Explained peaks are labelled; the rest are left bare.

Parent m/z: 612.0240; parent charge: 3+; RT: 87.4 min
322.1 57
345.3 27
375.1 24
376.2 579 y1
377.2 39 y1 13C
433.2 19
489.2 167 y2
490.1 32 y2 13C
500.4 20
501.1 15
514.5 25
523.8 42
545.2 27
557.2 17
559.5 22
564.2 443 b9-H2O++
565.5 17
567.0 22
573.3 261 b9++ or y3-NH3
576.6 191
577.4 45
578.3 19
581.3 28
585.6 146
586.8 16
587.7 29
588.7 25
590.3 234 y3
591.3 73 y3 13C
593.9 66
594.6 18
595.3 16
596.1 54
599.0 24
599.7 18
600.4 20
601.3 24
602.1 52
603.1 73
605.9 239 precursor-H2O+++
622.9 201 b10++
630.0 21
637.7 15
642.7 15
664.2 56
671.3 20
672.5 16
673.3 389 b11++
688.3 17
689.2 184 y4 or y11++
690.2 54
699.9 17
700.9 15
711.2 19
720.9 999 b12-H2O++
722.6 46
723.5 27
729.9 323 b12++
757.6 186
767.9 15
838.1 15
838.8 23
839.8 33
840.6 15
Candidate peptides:
  [TMT6plex]-EVVSEDGTVVTIK[TMT6plex] (99%)
Mods: a TMT 6/10/11-plex tag on the N-terminus and a TMT 6/10/11-plex tag on K13 | Calculated monoisotopic mass: 1833.0501 Da | Precursor error: +0.0 ppm | Explained intensity: 70% | Protein: Kelch domain-containing protein 4 (Klhdc4, Q921I2) | Protein positions: 387-399 | Residues whose order the peaks leave open: E1-V10

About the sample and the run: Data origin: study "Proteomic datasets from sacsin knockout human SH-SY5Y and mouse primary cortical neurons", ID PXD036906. The sample originates from Mus musculus. Protein digestion was performed with trypsin. How were the ions fragmented? By CID. Low-resolution MS/MS; allow 0.5 m/z on fragment masses.